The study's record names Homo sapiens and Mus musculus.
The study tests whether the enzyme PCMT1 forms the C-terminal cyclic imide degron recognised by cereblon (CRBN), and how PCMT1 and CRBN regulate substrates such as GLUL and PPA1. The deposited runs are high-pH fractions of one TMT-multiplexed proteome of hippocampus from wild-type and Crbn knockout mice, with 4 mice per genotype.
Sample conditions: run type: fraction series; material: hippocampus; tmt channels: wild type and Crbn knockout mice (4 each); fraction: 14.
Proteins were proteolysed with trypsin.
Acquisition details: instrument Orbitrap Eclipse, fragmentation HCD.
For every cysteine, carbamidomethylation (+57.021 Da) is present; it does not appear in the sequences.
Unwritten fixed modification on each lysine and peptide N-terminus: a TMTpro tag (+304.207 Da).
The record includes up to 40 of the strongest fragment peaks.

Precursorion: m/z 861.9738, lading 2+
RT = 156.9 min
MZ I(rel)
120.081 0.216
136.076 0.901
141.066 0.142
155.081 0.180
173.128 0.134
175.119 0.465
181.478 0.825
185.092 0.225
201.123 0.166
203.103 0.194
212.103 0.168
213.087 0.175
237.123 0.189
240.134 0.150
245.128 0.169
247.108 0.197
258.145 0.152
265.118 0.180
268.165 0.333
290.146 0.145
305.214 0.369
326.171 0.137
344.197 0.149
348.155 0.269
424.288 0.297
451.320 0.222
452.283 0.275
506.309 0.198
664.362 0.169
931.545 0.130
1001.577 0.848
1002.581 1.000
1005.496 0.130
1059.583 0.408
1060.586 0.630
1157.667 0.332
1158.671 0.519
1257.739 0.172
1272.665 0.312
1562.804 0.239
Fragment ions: 120.081 (immonium F); 175.119 (y1); 290.146 (y2); 305.214 (whole tag); 424.288 (a1); 452.283 (b1); 664.362 (b3); 1059.583 (y9)
Peptide matches: {"FPDLPFVALEDR": "90%"}
PTMs: only the fixed ones
Molecular formula: C75[13C]7H124N16[15N]2O22
Monoisotopic mass: 1721.9313 Da
Precursor error: +1.0 ppm
Bonds covered: 4 of 11
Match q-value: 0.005
Source protein: 5'(3')-deoxyribonucleotidase, mitochondrial (Nt5m, Q8VCE6)
Species: Mus musculus